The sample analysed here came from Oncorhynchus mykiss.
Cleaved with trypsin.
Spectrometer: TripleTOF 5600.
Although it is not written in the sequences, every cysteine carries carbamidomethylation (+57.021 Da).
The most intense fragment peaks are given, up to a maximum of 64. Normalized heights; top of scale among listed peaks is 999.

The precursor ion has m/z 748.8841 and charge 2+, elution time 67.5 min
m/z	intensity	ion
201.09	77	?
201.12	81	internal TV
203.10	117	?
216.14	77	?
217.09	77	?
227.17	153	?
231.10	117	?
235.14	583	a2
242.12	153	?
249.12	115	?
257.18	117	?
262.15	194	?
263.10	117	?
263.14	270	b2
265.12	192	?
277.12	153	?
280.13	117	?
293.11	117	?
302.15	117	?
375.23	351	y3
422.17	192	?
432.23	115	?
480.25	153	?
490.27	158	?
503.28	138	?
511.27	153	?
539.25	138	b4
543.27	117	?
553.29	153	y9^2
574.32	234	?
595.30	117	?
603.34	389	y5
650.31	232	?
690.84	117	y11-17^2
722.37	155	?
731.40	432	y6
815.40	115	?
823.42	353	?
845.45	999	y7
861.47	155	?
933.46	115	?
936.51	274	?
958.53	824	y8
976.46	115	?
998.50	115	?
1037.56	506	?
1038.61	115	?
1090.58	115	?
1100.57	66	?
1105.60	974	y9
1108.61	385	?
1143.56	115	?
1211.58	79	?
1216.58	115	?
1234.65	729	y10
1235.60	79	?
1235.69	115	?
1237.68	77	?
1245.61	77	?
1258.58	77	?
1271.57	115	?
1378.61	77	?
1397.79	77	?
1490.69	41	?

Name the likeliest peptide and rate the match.
1. VYEFLNQLDTVR - 90%

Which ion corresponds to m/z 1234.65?
The peak at m/z 1234.65 comes from y10, that is, the last 10 residues (EFLNQLDTVR), charge 1+.

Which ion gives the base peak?
The peak at m/z 845.45 is the ion y7, which here means the last 7 residues (NQLDTVR), charge 1+.